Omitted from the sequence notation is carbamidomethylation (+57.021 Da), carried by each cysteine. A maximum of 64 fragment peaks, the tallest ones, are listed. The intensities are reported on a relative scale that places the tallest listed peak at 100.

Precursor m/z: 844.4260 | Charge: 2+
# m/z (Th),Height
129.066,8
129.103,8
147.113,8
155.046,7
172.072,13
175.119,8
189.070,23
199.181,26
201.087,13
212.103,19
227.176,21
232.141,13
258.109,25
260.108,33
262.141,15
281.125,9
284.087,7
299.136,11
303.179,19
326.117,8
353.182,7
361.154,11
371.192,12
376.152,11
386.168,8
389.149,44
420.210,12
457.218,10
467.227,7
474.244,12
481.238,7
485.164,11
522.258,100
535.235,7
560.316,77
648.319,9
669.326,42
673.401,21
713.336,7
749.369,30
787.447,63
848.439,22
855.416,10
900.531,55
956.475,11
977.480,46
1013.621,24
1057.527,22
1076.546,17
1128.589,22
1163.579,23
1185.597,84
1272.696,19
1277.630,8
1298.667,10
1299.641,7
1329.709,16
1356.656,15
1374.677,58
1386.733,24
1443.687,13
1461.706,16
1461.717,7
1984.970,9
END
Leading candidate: LLSPNSVEVTLDDGTK (confidence 90%)
Modified residues: none | Monoisotopic mass: 1686.8676 Da | Backbone bonds with an ion: 12 of 15 | Organism: Sordaria macrospora | Order not shown by the fragments: D13-T15
What each peak is: 129.103 is y1-H2O | 147.113 is y1 | 199.181 is a2 | 227.176 is b2 | 281.125 is internal SPN-H2O | 299.136 is internal SPN | 386.168 is internal SPNS | 420.210 is y4 | 535.235 is y5 | 648.319 is y6 | 749.369 is y7 | 848.439 is y8 | 977.480 is y9 | 1076.546 is y10 | 1163.579 is y11 | 1277.630 is y12 | 1356.656 is y13-H2O | 1374.677 is y13 | 1443.687 is y14-H2O | 1461.706 is y14

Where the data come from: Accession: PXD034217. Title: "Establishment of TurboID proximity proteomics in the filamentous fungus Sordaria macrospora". Origin (species): Sordaria macrospora. Conditions of this sample: material: mycelium; medium: Sordaria Westergaard's medium with 50 nM biotin and 40 mg/L arginine; time: 4 days growth; treatment: biotin boost 10 µM, 30 min; extract: biotin affinity purification (Strep-Tactin). Digestion protease: trypsin. Measurements were performed with Q Exactive HF as the instrument. Fragments with a clear isotope pattern were recalculated as singly charged ions.